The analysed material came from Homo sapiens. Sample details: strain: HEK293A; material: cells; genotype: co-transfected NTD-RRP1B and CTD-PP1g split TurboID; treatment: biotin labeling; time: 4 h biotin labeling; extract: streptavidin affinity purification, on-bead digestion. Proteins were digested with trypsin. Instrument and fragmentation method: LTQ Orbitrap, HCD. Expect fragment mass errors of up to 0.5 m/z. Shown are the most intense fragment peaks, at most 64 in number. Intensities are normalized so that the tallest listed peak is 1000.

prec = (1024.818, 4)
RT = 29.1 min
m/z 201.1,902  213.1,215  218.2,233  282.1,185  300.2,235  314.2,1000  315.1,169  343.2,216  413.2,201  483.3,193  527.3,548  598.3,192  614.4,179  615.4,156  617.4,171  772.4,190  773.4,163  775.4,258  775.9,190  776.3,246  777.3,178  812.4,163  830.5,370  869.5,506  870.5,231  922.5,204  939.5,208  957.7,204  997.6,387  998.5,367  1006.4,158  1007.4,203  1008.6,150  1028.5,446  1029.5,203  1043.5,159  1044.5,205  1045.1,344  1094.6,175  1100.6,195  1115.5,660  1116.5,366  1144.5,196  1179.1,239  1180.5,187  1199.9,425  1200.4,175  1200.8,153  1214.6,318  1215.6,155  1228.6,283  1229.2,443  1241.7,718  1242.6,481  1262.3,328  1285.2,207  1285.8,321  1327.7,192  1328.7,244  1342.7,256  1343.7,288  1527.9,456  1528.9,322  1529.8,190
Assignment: SILVSPTGPSRVAFDPEQKPLHGVLKTPTSSPASSPLVAK
Posterior probability: 90%
PTMs: none
Calculated monoisotopic mass: 4095.2368 Da
Share of listed intensity explained: 44%
Bonds covered: 16 of 39
Species: Homo sapiens
Observed mass: 4095.243 Da
Order not shown by the fragments: S1-I2, V4-S5, P6-S10, R11-V12, A13-D15, P16-H22, G23-K26, A33-S34, P36-V38, A39-K40
Explained peaks: b3 at 314.2 | b2 at 201.1 | y13 at 1241.7 | y5 at 527.3 | y9 at 869.5 | y13 isotope at 1242.6 | b15 at 1527.9 | y35(3+) at 1199.9 | b20-18(2+) at 1045.1 | b15 isotope at 1528.9 | y14 at 1342.7 | b22(2+) at 1179.1 | y3-17 at 300.2 | y2 at 218.2 | y9 isotope at 870.5 | b10 at 939.5 | y25(2+) at 1285.2 | y12 at 1144.5 | b12(2+) at 598.3 | y8 at 772.4 | y6 at 614.4 | y11 at 1043.5